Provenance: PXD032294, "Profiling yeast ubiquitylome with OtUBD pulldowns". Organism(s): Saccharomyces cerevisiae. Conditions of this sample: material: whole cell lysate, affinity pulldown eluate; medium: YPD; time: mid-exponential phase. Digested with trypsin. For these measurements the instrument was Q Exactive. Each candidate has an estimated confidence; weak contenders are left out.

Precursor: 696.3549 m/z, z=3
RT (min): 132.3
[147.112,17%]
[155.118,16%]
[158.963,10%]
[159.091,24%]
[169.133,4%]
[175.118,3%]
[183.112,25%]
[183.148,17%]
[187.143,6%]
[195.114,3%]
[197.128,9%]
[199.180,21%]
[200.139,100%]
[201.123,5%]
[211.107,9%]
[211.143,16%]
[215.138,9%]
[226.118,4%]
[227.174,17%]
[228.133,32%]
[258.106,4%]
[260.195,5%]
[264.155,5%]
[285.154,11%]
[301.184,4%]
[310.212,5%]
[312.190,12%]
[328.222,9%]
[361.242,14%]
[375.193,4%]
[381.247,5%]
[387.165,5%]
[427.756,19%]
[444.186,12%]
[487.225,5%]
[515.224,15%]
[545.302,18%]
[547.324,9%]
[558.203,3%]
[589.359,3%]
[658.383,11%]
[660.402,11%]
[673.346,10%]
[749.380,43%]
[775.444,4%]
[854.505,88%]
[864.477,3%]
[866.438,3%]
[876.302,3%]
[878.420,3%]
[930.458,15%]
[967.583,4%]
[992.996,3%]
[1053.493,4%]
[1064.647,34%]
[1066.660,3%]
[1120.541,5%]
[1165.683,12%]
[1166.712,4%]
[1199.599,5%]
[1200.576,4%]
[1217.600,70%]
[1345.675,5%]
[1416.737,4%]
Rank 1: NLGAEWAKPSEEDLWTIK (confidence 0.99)
Mods: none; Calculated mass: 2086.0371 Da; Explained intensity: 47%; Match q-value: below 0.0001; Protein: Carbon catabolite-derepressing protein kinase (SNF1, P06782); Protein's organism: Saccharomyces cerevisiae; Measured neutral mass: 2086.043 Da; Order taken from the database: N1-L2, E5-W6, S10-E12
Ions assigned:
[147.112,17%] "y1+"
[155.118,16%] "?"
[158.963,10%] "?"
[159.091,24%] "imm W"
[169.133,4%] "?"
[175.118,3%] "?"
[183.112,25%] "?"
[183.148,17%] "?"
[187.143,6%] "TI-CO internal"
[195.114,3%] "?"
[197.128,9%] "TI-H2O internal"
[199.180,21%] "?"
[200.139,100%] "a2+"
[201.123,5%] "?"
[211.107,9%] "b2-NH3+"
[211.143,16%] "?"
[215.138,9%] "TI internal"
[226.118,4%] "?"
[227.174,17%] "?"
[228.133,32%] "b2+"
[258.106,4%] "GAE internal"
[260.195,5%] "y2+"
[264.155,5%] "?"
[285.154,11%] "b3+"
[301.184,4%] "?"
[310.212,5%] "?"
[312.190,12%] "?"
[328.222,9%] "?"
[361.242,14%] "y3+"
[375.193,4%] "?"
[381.247,5%] "?"
[387.165,5%] "AEW internal"
[427.756,19%] "?"
[444.186,12%] "GAEW internal"
[487.225,5%] "?"
[515.224,15%] "?"
[545.302,18%] "?"
[547.324,9%] "y4+"
[558.203,3%] "PSEED internal"
[589.359,3%] "?"
[658.383,11%] "?"
[660.402,11%] "y5+"
[673.346,10%] "y11++"
[749.380,43%] "?"
[775.444,4%] "y6+"
[854.505,88%] "?"
[864.477,3%] "?"
[866.438,3%] "y14++"
[876.302,3%] "?"
[878.420,3%] "?"
[930.458,15%] "y16++"
[967.583,4%] "?"
[992.996,3%] "?"
[1053.493,4%] "?"
[1064.647,34%] "?"
[1066.660,3%] "?"
[1120.541,5%] "y9+"
[1165.683,12%] "?"
[1166.712,4%] "?"
[1199.599,5%] "y10-H2O+"
[1200.576,4%] "y10-NH3+"
[1217.600,70%] "y10+"
[1345.675,5%] "y11+"
[1416.737,4%] "y12+"